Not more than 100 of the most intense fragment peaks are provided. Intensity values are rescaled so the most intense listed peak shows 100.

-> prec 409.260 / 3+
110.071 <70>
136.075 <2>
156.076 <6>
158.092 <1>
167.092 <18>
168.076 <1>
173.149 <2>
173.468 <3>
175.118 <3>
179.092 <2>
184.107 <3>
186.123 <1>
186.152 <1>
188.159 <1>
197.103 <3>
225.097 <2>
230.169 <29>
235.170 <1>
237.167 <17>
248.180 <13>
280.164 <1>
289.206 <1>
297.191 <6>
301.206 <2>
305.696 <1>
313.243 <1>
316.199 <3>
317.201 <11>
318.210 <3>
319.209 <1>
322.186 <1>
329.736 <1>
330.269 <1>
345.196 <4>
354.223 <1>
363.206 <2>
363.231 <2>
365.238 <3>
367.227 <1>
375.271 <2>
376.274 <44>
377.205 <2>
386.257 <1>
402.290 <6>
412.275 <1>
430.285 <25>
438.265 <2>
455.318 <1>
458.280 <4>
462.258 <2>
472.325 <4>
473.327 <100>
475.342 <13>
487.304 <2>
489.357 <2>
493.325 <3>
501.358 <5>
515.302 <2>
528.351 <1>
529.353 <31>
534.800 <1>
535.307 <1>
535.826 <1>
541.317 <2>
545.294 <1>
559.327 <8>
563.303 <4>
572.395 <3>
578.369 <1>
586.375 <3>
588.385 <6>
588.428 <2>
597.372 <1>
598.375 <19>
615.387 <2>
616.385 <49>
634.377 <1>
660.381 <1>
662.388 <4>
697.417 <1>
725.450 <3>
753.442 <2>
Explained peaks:
* 376.274 = y1 +K[TMT6plex]
* 473.327 = y2 +P
* 237.167 = y2++
* 305.696 = y3++ +H
* 697.417 = y4 +S
* 317.201 = b1 +[TMT6plex]-S
* 430.285 = b2 +I
* 529.353 = b3 +V
* 616.385 = b4 +S
* 753.442 = b5 +H
* 455.318 = y2-H2O
* 412.275 = b2-H2O
* 598.375 = b4-H2O
* 289.206 = a1
* 402.290 = a2
* 501.358 = a3
* 725.450 = a5
* 197.103 = internal SH-CO
* 225.097 = internal SH
* 110.071 = immonium H
* 230.169 = whole tag
Best hit: [TMT6plex]-SIVSHPK[TMT6plex] (prob. 0.99)
Modified residues: a TMT 6/10/11-plex tag on the N-terminus and a TMT 6/10/11-plex tag on K7 | Calculated monoisotopic mass: 1224.7596 Da | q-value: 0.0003 | Protein match: Uncharacterized protein (CTHT_0072760, G0SG01) | Residues: 551-557 | Taxon: Chaetomium thermophilum | Observed mass: 1224.758 Da

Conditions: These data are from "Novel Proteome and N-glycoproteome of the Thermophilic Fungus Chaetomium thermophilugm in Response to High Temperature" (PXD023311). Sample species: Thermochaetoides thermophila. Experimental condition: strain: CGMCC 3.17990; material: mycelium; medium: CCM medium; time: 3 days growth; temperature: 30, 50 and 55 °C mixed in one TMT set; fraction: 18. Digestion protease: trypsin. Mass spectrometer Q Exactive Plus, fragmentation HCD.